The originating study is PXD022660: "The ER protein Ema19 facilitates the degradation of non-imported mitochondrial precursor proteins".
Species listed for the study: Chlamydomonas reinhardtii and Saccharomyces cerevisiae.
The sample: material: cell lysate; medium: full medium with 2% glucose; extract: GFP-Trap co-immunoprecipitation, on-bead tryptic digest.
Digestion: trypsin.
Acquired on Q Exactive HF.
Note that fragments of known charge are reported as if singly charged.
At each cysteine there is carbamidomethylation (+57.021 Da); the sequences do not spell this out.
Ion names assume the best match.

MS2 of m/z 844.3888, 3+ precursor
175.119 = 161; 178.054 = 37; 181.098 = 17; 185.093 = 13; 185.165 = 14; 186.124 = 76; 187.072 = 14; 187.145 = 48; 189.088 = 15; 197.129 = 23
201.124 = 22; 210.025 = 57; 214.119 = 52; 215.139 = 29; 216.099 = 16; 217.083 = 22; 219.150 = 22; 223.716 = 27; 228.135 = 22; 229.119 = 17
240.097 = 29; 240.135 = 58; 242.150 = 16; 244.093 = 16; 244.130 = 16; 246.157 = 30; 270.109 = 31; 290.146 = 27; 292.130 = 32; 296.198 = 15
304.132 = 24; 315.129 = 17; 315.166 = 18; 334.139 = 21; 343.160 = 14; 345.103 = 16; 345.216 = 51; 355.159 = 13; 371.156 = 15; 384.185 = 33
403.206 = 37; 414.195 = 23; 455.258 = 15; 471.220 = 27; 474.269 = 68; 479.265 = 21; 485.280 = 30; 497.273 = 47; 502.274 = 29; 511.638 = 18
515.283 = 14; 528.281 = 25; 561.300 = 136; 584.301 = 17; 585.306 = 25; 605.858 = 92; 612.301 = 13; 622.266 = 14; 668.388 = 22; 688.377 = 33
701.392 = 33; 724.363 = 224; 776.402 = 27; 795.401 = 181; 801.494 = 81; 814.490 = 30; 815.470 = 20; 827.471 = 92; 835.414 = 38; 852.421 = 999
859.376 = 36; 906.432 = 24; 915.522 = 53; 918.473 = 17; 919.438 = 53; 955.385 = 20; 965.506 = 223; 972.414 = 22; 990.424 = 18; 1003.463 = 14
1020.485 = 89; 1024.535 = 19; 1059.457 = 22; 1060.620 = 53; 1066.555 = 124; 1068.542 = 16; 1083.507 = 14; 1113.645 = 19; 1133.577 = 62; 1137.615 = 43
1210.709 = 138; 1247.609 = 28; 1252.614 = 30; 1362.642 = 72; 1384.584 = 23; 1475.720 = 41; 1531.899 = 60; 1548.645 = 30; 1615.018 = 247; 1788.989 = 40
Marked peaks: 175.119 y1, 187.072 int. DA, 187.145 int. TI-28, 189.088 int. ST, 197.129 int. TI-18, 201.124 int. TV, 215.139 int. TI, 217.083 int. TD, 229.119 int. ID, 240.135 b3-18, 242.150 int. IGA, 244.130 int. VGS, 290.146 y2, 292.130 int. GAY, 315.166 b4, 343.160 int. IDN, 345.103 int. DND, 384.185 b5-18, 474.269 y4, 497.273 b6-18, 515.283 b6, 561.300 y5, 612.301 b7-18, 724.363 y6, 795.401 y7, 852.421 y8, 859.376 b9, 965.506 y9, 972.414 b10-18, 990.424 b10, 1066.555 y10, 1252.614 y12, 1548.645 b16-18
Rank 1: GTVGSIDNDMSTTDATIGAYSALDR
P(correct): 99%
Modifications: none
Chemical formula: C103H167N29O43S
Theoretical neutral mass: 2530.1493 Da
Share of listed intensity explained: 52%
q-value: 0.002
Protein: ATP-dependent 6-phosphofructokinase subunit beta (PFK2, P16862)
Protein's organism: Saccharomyces cerevisiae
Measured neutral mass: 2530.145 Da
Peptide ends: one end was not made by the enzyme